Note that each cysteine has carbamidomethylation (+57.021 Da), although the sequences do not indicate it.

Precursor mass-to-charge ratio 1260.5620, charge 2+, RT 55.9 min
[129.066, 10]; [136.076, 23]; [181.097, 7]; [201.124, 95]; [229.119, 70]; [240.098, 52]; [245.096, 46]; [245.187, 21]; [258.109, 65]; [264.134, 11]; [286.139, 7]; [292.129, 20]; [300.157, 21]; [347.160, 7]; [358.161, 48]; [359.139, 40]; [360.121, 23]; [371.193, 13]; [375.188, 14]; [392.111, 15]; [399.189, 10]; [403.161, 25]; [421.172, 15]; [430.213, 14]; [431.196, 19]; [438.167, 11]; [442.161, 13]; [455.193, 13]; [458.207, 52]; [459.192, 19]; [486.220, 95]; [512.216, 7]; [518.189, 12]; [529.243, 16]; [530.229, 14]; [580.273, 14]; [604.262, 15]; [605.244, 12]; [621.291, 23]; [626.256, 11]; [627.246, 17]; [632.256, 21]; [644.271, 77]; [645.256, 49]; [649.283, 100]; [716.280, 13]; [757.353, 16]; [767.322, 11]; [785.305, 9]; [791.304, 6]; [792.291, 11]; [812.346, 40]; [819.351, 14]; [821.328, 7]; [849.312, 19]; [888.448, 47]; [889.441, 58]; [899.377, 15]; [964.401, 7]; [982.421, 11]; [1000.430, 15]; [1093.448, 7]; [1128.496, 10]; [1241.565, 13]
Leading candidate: DIEQYYSTQIDEM[Oxidation]PM[Oxidation]NVADLI
Assignment confidence: 99%
Competing matches: none in contention
Modified residues: oxidation on M13 and oxidation on M15; Molecular formula: C108H166N24O41S2; Theoretical neutral mass: 2519.1084 Da; Precursor error: +0.4 ppm; Explained intensity: 58%; Cleavages seen: 11 of 20; Residues the ladder does not order: D1-I2, D11-M13, P14-D19
Fragment annotation: 136.076 imm Y, 201.124 a2, 229.119 b2, 245.187 y2, 286.139 int VAD, 300.157 int ADL, 358.161 b3, 359.139 int PM[Oxidation]N, 371.193 int IEQ, 392.111 int DEM[Oxidation], 403.161 int EQY-18, 421.172 int EQY, 455.193 int QYY, 458.207 int PM[Oxidation]NV, 486.220 b4, 529.243 int PM[Oxidation]NVA, 621.291 a5, 632.256 b5-17, 644.271 int PM[Oxidation]NVAD, 649.283 b5, 812.346 b6, 888.448 y8, 899.377 b7, 982.421 b8-18, 1000.430 b8, 1128.496 b9, 1241.565 b10

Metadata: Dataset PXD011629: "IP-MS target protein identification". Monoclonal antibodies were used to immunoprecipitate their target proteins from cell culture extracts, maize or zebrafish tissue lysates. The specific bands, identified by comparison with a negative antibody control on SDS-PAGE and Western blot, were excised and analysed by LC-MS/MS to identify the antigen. Sample conditions: material: SDS-PAGE gel band of immunoprecipitate; treatment: immunoprecipitation with monoclonal antibody; extract: antibody pull-down, in-gel digest. Peptides were produced with trypsin as the protease. The spectra were recorded with HCD fragmentation.